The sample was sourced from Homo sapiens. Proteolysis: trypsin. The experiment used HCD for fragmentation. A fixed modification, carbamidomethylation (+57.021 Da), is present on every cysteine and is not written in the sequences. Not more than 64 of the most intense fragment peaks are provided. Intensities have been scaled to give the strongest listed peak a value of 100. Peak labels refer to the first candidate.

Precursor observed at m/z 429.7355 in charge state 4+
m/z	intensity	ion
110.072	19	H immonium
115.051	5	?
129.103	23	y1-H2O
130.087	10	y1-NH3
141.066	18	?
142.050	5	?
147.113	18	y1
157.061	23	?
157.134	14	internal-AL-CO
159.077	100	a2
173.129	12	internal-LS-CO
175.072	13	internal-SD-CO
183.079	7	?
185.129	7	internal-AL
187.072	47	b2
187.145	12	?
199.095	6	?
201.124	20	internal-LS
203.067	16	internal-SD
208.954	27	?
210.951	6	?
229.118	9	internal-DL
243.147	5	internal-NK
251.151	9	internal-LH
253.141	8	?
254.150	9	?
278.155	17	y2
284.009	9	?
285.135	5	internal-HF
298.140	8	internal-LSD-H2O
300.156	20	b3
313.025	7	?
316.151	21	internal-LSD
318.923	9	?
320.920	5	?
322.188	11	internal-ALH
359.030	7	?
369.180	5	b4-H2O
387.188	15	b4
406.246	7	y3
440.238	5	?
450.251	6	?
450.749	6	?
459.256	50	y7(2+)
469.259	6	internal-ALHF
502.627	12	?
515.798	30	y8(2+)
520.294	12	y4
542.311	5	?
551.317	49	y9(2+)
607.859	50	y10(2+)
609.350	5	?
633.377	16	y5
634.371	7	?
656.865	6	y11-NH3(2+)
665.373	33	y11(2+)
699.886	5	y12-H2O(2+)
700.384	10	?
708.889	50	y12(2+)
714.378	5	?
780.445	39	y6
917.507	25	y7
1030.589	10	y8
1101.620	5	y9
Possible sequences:
1. DALSDLALHFLNKMK | 0.99
PTMs: none
Elemental formula: C77H126N20O22S
Theoretical neutral mass: 1714.9076 Da
Mass error: +3.1 ppm
Matched intensity: 79%
Protein: T-complex protein 1 subunit delta (CCT4, P50991)